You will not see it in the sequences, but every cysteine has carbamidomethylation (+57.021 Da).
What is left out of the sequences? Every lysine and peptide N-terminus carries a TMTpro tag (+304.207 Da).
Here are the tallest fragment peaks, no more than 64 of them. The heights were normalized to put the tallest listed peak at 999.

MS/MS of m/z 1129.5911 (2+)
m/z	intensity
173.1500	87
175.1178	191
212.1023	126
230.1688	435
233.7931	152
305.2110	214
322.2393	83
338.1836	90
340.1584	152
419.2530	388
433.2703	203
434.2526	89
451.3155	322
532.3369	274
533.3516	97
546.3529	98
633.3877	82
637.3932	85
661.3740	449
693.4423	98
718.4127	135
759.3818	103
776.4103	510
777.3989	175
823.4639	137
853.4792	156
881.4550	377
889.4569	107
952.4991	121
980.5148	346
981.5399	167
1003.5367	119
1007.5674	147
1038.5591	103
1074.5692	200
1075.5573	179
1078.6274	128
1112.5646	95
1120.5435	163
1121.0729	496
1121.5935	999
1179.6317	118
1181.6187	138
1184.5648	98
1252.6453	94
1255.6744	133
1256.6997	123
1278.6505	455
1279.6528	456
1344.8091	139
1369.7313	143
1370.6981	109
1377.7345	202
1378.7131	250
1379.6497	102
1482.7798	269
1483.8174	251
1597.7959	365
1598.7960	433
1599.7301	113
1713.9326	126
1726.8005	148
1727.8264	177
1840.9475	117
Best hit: NLEGYVGFANLPNQVYR
Reliability: 99%
PTMs: only the fixed ones
Mass error: -6.2 ppm
Intensity explained: 47%
Bond coverage: 12 of 16
Precursor neutral mass: 2257.168 Da
Assignments:
- y1, 175.1178
- whole tag, 305.2110
- y2, 338.1836
- PNQ internal, 340.1584
- b1, 419.2530
- b2, 532.3369
- a3, 633.3877
- b3, 661.3740
- b4, 718.4127
- y6-NH3, 759.3818
- y6, 776.4103
- b5, 881.4550
- y8, 1003.5367
- y9, 1074.5692
- precursor-NH3(2+), 1121.0729
- b9, 1255.6744
- y11, 1278.6505
- y11 M+1, 1279.6528
- b10, 1369.7313
- y12, 1377.7345
- b11, 1482.7798
- y14, 1597.7959
- y14 M+1, 1598.7960

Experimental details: Organisms in this study: Homo sapiens and Bos taurus. Experimental condition: strain: Expi293; material: cell line tryptic peptides; treatment: Tris quench. The enzyme used for digestion was trypsin. Spectra were acquired by HCD fragmentation; the instrument was Orbitrap Ascend.